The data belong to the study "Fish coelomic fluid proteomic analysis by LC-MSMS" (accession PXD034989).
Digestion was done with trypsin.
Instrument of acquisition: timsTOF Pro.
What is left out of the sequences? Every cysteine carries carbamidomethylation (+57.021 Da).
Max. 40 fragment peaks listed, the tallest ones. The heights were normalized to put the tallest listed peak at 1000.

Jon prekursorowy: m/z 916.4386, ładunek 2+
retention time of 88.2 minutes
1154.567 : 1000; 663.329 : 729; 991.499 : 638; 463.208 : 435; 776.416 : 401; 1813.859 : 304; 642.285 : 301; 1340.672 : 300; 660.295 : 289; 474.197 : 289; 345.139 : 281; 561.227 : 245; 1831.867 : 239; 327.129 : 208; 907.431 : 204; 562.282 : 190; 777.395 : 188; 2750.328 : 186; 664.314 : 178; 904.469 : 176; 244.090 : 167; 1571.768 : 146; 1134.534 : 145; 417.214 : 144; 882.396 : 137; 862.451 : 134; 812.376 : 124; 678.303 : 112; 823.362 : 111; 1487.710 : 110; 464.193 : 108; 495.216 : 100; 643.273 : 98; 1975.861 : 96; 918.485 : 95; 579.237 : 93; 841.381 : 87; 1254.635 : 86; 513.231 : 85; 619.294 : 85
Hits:
1. DQTFSVYSQLTVNDSK (high, 99%)
Mods: none
Molecular formula: C79H122N20O30
Precursor mass error: -0.5 ppm
Bond coverage: 11 of 15
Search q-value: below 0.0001
Assigned peaks:
463.208,y4
562.282,y5
663.329,y6
776.416,y7
904.469,y8
991.499,y9
1154.567,y10
1340.672,y12
1487.710,y13
244.090,b2
345.139,b3
579.237,b5
678.303,b6
841.381,b7
1571.768,y14-NH3
327.129,b3-H2O
474.197,b4-H2O
561.227,b5-H2O
660.295,b6-H2O
823.362,b7-H2O
907.431,precursor-H2O 2+
1831.867,precursor